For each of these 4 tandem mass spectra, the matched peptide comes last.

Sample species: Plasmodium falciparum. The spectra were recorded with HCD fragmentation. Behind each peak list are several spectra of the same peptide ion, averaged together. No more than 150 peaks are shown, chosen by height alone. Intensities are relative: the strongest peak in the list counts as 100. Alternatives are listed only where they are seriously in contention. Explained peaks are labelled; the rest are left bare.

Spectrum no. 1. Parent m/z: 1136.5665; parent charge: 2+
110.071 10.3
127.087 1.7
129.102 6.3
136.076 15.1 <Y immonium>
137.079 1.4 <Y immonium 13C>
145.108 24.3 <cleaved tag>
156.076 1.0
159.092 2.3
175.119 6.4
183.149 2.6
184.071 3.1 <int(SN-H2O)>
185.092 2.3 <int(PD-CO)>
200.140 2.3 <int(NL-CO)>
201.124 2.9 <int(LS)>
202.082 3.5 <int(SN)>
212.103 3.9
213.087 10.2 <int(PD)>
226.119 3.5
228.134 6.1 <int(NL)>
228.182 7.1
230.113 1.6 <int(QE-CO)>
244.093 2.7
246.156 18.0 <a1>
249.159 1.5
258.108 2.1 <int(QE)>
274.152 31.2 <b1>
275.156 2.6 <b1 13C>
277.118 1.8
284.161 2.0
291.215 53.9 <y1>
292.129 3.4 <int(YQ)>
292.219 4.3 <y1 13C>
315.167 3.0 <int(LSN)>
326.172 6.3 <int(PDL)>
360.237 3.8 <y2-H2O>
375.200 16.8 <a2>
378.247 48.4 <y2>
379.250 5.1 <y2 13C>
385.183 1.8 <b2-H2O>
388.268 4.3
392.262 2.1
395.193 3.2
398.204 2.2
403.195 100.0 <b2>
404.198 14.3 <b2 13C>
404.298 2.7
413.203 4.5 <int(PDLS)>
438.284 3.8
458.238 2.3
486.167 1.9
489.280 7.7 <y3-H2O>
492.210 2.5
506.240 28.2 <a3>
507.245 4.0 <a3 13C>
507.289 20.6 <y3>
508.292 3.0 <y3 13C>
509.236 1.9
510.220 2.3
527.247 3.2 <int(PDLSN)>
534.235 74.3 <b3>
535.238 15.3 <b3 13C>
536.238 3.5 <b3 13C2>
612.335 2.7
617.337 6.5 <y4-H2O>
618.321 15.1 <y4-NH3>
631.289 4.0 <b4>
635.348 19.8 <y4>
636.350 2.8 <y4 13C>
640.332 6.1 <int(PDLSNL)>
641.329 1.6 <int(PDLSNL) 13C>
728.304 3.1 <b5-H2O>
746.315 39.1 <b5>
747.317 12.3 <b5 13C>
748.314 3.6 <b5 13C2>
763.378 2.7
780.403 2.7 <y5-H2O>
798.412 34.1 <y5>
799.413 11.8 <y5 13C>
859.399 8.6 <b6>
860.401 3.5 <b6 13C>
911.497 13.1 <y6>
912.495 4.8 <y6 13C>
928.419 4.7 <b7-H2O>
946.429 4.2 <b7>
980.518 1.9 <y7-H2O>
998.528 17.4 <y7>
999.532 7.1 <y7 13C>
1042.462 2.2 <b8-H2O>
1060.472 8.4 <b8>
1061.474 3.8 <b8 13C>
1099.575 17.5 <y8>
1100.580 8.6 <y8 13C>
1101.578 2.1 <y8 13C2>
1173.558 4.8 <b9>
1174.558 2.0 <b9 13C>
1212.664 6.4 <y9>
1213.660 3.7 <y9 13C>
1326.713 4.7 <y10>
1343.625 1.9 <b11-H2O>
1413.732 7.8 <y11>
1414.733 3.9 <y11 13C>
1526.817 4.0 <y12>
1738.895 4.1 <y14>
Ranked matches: {"(+144.10)-EEMPDLSNLTSLYQESK(+144.10)": "99%"}
Calculated monoisotopic mass: 2271.1184 Da; Cleavages seen: 16 of 16

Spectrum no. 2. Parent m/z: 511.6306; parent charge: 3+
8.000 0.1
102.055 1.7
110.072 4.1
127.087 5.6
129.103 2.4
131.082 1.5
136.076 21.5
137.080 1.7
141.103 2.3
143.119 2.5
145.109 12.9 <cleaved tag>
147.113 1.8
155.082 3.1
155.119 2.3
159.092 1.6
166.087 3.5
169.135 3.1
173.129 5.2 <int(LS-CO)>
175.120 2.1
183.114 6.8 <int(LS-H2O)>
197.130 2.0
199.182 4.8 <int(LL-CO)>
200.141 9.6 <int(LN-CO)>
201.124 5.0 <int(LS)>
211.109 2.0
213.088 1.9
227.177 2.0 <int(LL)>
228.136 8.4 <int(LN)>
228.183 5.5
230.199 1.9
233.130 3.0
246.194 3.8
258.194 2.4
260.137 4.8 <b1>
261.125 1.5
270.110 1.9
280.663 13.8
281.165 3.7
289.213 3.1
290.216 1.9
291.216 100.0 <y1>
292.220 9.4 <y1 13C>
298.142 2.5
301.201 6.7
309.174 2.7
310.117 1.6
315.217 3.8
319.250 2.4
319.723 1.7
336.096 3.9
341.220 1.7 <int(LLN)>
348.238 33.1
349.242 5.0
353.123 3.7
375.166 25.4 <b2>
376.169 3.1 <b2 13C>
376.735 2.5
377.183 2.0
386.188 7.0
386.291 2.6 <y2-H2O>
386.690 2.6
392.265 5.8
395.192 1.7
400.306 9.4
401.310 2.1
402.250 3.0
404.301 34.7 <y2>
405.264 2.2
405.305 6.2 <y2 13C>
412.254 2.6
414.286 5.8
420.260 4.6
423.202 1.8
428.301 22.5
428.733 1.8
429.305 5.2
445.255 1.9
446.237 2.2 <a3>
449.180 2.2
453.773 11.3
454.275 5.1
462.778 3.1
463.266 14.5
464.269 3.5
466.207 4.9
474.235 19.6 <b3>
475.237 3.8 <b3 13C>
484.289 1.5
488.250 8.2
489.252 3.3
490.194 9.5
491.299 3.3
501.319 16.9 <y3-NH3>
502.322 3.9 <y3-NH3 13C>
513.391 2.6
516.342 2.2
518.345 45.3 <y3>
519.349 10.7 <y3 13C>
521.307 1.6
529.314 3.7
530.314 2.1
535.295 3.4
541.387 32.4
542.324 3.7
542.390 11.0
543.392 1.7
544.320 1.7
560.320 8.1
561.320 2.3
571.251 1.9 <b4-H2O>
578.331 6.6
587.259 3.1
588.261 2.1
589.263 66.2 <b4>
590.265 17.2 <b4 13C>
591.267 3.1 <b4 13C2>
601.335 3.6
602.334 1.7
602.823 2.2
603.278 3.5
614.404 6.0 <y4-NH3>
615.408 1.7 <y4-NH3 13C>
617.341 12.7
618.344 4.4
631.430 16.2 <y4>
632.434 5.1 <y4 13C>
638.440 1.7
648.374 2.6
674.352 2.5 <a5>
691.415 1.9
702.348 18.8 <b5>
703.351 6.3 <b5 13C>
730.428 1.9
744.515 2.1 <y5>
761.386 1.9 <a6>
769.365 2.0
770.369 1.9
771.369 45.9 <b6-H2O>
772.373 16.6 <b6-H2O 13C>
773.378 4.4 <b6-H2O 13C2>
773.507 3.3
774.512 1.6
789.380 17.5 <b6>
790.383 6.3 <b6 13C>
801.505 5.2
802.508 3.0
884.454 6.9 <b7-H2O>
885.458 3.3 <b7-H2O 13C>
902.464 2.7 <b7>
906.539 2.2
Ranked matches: {"(+144.10)-DDVDLSLLNIK(+144.10)": "99%"}
Calculated monoisotopic mass: 1531.8701 Da; Cleavages seen: 10 of 10

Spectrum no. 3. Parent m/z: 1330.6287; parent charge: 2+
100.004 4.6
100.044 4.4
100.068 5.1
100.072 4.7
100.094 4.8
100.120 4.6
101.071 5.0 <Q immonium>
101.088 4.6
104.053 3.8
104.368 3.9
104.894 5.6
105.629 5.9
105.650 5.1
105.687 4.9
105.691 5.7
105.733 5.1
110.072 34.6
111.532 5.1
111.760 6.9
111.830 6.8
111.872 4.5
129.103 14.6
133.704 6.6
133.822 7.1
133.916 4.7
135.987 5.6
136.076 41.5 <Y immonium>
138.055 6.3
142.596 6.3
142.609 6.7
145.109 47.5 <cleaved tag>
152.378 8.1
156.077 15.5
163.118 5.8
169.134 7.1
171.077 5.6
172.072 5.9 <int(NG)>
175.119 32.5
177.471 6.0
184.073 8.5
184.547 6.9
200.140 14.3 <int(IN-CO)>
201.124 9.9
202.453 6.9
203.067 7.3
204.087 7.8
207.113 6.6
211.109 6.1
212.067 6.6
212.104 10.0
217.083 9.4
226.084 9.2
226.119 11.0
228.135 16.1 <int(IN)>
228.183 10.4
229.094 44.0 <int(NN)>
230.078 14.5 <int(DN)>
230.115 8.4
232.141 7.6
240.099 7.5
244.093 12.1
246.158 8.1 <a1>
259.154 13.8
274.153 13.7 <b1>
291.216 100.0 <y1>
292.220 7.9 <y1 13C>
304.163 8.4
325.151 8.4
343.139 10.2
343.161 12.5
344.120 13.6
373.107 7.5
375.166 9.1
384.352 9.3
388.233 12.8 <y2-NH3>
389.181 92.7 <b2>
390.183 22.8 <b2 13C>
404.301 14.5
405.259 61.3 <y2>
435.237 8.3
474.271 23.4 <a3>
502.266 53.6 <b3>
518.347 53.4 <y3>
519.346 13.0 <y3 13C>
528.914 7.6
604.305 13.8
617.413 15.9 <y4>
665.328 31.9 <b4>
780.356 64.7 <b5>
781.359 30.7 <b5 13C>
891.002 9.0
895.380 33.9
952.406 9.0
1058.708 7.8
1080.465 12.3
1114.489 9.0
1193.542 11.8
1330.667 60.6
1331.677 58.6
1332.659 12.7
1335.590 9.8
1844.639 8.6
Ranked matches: {"(+144.10)-EDLYDNGQINNSC(+57.02)DNFVLNK(+144.10)": "90%"}
Calculated monoisotopic mass: 2659.2428 Da; Cleavages seen: 9 of 19

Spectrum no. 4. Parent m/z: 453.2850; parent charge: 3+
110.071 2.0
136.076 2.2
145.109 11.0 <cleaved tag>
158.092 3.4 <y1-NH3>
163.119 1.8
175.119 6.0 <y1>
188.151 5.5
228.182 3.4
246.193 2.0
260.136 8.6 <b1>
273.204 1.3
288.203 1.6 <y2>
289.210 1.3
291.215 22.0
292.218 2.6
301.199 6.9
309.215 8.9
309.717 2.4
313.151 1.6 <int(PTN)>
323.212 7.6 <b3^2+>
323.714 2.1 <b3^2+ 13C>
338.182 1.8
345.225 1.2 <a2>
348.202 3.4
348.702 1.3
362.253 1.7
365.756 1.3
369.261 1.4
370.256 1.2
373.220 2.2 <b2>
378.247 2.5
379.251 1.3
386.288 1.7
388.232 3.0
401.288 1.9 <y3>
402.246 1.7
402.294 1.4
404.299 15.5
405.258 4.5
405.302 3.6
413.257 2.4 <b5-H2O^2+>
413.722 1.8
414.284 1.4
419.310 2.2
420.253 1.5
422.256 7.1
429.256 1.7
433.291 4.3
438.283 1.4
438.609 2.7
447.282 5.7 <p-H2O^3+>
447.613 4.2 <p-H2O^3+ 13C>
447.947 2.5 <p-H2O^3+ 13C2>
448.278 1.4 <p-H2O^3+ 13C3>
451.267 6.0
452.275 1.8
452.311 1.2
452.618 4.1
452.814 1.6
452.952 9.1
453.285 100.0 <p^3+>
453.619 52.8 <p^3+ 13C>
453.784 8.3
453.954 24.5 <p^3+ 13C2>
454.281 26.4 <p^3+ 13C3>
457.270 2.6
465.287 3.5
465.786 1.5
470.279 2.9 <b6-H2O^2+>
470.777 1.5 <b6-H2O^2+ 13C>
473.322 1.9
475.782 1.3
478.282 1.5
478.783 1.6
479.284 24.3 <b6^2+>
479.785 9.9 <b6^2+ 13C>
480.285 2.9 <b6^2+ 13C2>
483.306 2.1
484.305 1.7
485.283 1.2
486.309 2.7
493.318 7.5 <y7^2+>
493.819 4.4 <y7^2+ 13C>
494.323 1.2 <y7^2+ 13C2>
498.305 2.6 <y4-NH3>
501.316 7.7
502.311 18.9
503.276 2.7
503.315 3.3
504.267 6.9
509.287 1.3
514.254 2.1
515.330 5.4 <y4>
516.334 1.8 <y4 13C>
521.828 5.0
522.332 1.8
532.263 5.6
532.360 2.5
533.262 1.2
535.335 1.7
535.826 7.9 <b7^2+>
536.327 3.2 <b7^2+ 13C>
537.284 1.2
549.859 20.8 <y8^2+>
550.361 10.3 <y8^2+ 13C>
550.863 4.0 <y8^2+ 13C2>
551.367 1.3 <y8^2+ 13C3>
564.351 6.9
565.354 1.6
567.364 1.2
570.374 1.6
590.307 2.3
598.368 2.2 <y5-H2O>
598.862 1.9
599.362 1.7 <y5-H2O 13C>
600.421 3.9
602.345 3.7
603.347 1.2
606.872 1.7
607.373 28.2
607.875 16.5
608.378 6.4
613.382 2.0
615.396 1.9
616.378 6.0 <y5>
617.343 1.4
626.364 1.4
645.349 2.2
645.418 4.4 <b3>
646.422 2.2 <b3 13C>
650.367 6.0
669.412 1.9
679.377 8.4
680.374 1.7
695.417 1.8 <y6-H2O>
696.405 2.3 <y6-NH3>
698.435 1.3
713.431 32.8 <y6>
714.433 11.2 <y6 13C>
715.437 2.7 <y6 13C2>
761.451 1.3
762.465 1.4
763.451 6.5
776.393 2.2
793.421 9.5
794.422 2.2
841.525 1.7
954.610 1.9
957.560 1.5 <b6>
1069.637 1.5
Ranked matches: {"(+144.10)-DLK(+144.10)PTNILR": "99%"}
Calculated monoisotopic mass: 1356.8333 Da; Cleavages seen: 8 of 8